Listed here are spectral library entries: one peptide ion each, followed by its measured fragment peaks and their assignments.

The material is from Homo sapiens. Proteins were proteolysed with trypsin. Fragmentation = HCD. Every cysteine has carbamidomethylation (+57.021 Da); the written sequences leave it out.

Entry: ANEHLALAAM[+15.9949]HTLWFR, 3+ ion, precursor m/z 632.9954
110.073: 98 H immonium
143.119: 12
175.120: 27 y1
186.089: 15 b2
251.151: 13 internal-HL
267.110: 12 internal-EH
322.189: 14 y2
407.169: 12
421.231: 14 y6-H2O++
430.234: 29 y6++
452.190: 31 b4
504.260: 32
508.269: 27 y3
537.285: 14 a5
565.282: 41 b5
574.787: 14 y9++
605.308: 24
605.991: 30
611.665: 46 p-CH4SO+++
611.996: 86 p-CH4SO+++ iso1
621.356: 53 y4
625.842: 12
627.325: 26 p-NH3+++
634.845: 12
635.353: 13
635.851: 21
666.329: 44
691.390: 12
691.897: 13
722.403: 100 y5
723.894: 24
749.399: 34 b7
792.434: 13
820.433: 26 b8
859.465: 66 y6
866.902: 23
891.481: 34 b9
942.499: 12 y7-CH4SO
974.506: 14 b10-CH4SO
1148.571: 12 y9
Certainty: near certain, 99%

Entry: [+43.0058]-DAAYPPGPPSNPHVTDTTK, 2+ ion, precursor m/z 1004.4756
136.076: 10 Y immonium
147.113: 4 y1
155.082: 5 internal-PG
195.113: 3 internal-PP
202.083: 3 a2
230.078: 67 b2
248.161: 5 y2
252.135: 12 internal-PPG
273.120: 7 a3
301.115: 86 b3
349.209: 10 y3
427.221: 4
441.218: 8
464.179: 4 b4
464.237: 5 y4
490.753: 5
550.265: 6 internal-PHVTD
565.285: 15 y5
598.790: 9
630.290: 4
640.309: 5
647.325: 19 y12++
664.353: 7 y6
675.839: 9 y13++
681.828: 5
690.833: 4
724.365: 22 y14++
729.360: 3
763.886: 9 y15-H2O++
772.892: 100 y15++
881.430: 6
883.448: 5
898.467: 22 y8
980.498: 10
1099.534: 4 y10
1196.584: 12 y11
1293.649: 12 y12
1350.669: 18 y13
1447.724: 17 y14
1544.776: 13 y15
Certainty: near certain, 99%